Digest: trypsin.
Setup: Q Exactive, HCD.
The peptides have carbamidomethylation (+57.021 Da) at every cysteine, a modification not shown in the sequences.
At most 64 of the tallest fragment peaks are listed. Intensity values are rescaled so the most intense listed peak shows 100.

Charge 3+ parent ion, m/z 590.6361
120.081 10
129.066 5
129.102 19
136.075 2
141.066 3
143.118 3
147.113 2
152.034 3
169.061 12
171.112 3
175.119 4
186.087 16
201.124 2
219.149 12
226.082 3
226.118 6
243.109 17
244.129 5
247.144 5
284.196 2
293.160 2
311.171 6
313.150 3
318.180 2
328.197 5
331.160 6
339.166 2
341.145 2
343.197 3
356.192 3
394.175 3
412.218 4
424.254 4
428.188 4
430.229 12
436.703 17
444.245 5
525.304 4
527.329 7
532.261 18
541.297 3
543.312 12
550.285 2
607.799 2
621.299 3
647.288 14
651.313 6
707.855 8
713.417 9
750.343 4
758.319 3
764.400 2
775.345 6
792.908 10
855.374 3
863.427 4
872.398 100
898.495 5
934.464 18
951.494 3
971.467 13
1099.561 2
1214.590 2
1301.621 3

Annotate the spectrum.
175.119,y1 +R
532.261,y5
647.288,y6 +D
775.345,y7 +Q
872.398,y8 +P
436.703,y8^2+
971.467,y9 +V
1099.561,y10 +K
550.285,y10^2+
1214.590,y11 +D
607.799,y11^2+
1301.621,y12 +S
651.313,y12^2+
707.855,y13^2+ +L
764.400,y14^2+ +L
792.908,y15^2+ +G
186.087,b2 +GQ
243.109,b3 +G
356.192,b4 +L
898.495,b9
758.319,y7-NH3
855.374,y8-NH3
428.188,y8-NH3^2+
169.061,b2-NH3
226.082,b3-NH3
339.166,b4-NH3
328.197,a4
143.118,GL-CO internal
171.112,GL internal
201.124,LS internal
226.118,PQ internal
244.129,DK internal
284.196,GLL internal
313.150,SDK-H2O internal
331.160,SDK internal
341.145,PQD internal
343.197,DKV internal
430.229,SDKV internal
444.245,LSDK internal

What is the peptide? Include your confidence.
GQGLLSDKVPQDGGGWR [near certain]
Another precursor seems to contribute: FVALENISCK/2 at m/z 590.81, with y1 147.113, b2 247.144, b3 318.180, y3 394.175, y5 621.299, y6 750.343, y7 863.427, y8 934.464